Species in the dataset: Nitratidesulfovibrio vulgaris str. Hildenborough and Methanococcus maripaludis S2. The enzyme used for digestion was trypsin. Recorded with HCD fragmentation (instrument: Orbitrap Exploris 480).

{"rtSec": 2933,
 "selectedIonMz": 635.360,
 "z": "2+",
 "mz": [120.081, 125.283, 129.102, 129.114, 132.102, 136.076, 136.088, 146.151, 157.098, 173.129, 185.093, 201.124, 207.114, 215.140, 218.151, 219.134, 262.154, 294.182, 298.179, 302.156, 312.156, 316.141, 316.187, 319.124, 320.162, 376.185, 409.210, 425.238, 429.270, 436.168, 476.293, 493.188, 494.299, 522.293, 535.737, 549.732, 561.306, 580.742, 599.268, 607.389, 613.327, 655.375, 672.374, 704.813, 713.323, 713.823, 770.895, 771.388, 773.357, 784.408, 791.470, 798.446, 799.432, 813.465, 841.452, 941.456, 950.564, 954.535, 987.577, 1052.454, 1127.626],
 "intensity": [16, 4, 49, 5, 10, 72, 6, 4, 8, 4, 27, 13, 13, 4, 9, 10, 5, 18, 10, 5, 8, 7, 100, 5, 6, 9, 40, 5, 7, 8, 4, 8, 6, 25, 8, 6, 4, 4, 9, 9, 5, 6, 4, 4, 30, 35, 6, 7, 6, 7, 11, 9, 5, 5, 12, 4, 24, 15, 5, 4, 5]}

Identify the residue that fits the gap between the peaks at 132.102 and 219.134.
The interval measures 87.032 and matches serine (S), residue mass 87.032.

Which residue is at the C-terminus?
Leucine or isoleucine, symbol L/I.

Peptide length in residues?
Number of residues: 12.

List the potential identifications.
GVYPPVDILPSL, secure, 99%

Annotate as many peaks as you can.
316.187 [y3], 136.076 [immonium Y], 129.102 [a2], 409.210 [int(PPVD)], 185.093 [int(PS)], 522.293 [int(PPVDI)], 950.564 [y9], 294.182 [int(PPV)], 954.535 [b9], 201.124 [y2-H2O], 841.452 [b8], 298.179 [y3-H2O], 219.134 [y2], 132.102 [y1], 157.098 [b2], 312.156 [int(PVD)], 429.270 [y4], 320.162 [b3], 302.156 [b3-H2O], 613.327 [b6], 425.238 [int(PVDI)]

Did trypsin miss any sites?
No missed sites.

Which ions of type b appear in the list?
b2, b3, b6, b8 and b9.